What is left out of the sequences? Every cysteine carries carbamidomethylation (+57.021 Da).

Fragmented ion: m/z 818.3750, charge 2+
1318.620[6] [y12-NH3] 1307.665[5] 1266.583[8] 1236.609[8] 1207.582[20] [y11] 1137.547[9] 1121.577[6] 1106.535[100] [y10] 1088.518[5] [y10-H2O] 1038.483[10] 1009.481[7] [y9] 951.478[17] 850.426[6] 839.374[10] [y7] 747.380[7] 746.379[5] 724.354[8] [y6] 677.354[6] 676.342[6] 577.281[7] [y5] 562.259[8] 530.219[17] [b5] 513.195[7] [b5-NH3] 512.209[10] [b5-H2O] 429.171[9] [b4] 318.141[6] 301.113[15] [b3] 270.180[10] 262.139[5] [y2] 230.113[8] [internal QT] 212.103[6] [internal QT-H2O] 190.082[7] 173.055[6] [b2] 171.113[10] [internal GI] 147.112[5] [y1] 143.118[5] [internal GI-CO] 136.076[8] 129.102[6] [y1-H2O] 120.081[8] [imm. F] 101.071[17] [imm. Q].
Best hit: DGQQTPGIDFSVEDK (0.99)
Modifications: none
Calculated mass: 1634.7424 Da
Precursor mass error: -4.2 ppm
Intensity explained: 69%
Cleavages seen: 10 of 14
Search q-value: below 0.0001
Order taken from the database: D1-G2, G7-I8, S11-E13

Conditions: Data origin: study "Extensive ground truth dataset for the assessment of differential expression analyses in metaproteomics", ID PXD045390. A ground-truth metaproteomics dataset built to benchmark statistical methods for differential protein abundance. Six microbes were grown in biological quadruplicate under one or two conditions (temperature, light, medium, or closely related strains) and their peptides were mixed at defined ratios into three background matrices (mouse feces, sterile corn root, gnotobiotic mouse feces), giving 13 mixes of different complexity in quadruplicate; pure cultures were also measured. Enzymatic digestion was performed using trypsin. Acquisition details: instrument Orbitrap Exploris 480, fragmentation HCD.